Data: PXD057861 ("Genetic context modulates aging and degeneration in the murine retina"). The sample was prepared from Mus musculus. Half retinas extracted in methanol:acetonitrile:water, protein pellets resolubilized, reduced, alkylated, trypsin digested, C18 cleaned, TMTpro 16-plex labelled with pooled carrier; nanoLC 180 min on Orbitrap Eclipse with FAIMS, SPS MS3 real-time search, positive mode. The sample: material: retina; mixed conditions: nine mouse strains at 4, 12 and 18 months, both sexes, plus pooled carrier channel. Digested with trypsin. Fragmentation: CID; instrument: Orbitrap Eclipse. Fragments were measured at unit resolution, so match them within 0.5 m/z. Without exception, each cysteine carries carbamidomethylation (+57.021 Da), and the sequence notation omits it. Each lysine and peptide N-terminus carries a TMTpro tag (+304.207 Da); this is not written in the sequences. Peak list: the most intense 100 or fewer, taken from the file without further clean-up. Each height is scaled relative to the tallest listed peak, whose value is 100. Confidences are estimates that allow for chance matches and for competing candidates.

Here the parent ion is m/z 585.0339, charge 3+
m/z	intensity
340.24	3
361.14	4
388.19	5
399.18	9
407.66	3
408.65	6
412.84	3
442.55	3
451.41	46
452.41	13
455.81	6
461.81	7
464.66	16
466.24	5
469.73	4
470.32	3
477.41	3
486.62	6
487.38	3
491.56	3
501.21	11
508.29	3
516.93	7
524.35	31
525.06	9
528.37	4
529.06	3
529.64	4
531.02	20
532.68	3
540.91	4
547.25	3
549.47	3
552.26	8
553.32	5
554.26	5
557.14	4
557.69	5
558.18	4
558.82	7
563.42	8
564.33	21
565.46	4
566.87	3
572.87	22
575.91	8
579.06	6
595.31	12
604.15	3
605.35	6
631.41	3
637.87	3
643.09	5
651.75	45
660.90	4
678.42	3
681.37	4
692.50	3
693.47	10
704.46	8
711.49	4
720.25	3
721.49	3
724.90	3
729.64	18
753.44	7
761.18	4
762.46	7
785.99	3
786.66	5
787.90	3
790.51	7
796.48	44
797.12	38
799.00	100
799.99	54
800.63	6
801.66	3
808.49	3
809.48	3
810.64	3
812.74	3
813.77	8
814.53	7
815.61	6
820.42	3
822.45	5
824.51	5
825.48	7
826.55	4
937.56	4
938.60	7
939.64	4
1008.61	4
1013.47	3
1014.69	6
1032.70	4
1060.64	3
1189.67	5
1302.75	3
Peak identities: y1 = 451.41, y1 iso1 = 452.41, b6 2+ = 531.02, y2 = 564.33, y2 iso1 = 565.46, b7 2+ = 595.31, b8 2+ = 651.75, y3 = 693.47, b3-NH3 = 704.46, b3 = 721.49, y4 = 822.45, y6 = 1032.70, b6 = 1060.64, b7 = 1189.67, b8 = 1302.75
What it could be: {"RFIPLEELK": "near certain, 99%"}
Mods: only the fixed ones | Elemental formula: C70[13C]14H139N15[15N]4O20 | Matched intensity: 23% | Bond coverage: 5 of 8 | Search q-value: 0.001 | Source protein: Thymocyte nuclear protein 1 (Thyn1, Q91YJ3) | Position in protein: 172-180 | Organism: Mus musculus | Precursor neutral mass: 1752.080 Da